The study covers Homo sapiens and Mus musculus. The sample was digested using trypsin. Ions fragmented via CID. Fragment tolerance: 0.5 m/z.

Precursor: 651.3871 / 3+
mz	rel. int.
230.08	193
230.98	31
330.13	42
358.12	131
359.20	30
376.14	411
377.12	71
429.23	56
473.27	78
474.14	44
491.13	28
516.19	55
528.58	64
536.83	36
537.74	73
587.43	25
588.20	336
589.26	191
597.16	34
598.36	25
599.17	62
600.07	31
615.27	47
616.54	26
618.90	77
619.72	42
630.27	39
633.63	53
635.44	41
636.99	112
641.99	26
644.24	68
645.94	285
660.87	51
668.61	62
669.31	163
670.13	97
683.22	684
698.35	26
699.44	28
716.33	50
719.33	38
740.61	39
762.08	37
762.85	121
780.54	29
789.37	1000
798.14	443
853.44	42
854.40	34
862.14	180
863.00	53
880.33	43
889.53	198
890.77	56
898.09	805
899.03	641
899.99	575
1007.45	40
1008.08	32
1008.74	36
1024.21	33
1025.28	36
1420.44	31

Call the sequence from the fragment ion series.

Charge 3+ and m/z 651.3871 put the neutral mass of the precursor at 1951.139 Da.

The y-ion series, read from the C-terminus, with a start of 19.018 (water plus a proton):
y1 376.14: +357.12 = K(+229.16)
y2 491.13: +114.99 = D
y3 588.20: +97.07 = P
Intact peptide (MH+) less the final y ion: 1363.95 = a gap, left open

For the b series, read from the N-terminus and start from a proton (1.007):
b1 358.12: +357.11 = Q with the terminal +229.16
b2 429.23: +71.11 = A
b3 516.19: +86.96 = S
b4 615.27: +99.08 = V
b5 716.33: +101.06 = T
b7 1007.45: +291.12 = a gap that fits C(+57.02) + M, or Q + Y (order open)

From b 1007.45, y 588.20 and the neutral mass: 357.50 = K(+229.16)

Result: [TMT6plex]-QASVT(291.12 Da)K[TMT6plex]PDK[TMT6plex], incomplete where a mass is shown.

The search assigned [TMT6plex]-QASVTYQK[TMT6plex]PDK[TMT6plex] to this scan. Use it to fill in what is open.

Gap 291.12 -> YQ (291.122)
Whole peptide: calculated 1951.135 Da, measured 1951.139.

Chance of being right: 99%
Peak labels: a1 = 330.13, b1 = 358.12, y1 = 376.14, y1 13C = 377.12, b2 = 429.23, y2 = 491.13, b3 = 516.19, y3 = 588.20, b4-H2O = 597.16, b4 = 615.27, y6++ = 618.90, y7++ = 669.31, b8++ = 683.22, b5-H2O = 698.35, b5 = 716.33, y9++ = 762.85, b10++ = 789.37, y10++ = 798.14, b7 = 1007.45